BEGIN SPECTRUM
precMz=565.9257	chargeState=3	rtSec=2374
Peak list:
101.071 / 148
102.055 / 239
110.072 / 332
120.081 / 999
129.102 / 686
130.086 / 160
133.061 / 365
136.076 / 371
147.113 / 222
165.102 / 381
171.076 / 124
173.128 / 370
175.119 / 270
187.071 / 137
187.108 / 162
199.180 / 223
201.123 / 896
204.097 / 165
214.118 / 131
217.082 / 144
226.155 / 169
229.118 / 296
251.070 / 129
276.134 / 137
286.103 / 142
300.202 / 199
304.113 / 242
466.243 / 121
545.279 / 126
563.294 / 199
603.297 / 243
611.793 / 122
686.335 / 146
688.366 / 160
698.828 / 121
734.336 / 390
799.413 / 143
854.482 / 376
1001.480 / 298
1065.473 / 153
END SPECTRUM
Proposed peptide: VESTDVSDLM[+15.9949]HQYR (prob. 0.90)
Mods: oxidation on M10 | Molecular formula: C70H110N20O27S | Calculated monoisotopic mass: 1694.7570 Da | Mass error: -1.0 ppm | Share of listed intensity explained: 41% | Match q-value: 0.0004 | Stretches of unproven order: V1-E2, S3-V6, S7-M10, Q12-Y13
Assignments: imm(Q) = 101.071, imm(E) = 102.055, imm(H) = 110.072, imm(Y) = 136.076, y(1) = 175.119, a(2) = 201.123, b(2) = 229.118, int STD-H2O = 286.103, int STD = 304.113, y(3) = 466.243, y(4) = 603.297, y(5)-CH4SO = 686.335, y(12)++ = 734.336, y(8)-CH4SO = 1001.480, y(8) = 1065.473

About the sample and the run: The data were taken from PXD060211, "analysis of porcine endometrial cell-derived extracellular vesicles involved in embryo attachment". Organism of origin: Sus scrofa domesticus. Sample details: strain: primary endometrial cells; material: extracellular vesicles from cell culture medium; medium: DMEM without fetal bovine serum. The peptides come from proteins digested with trypsin. Mass spectrometer used: Q Exactive.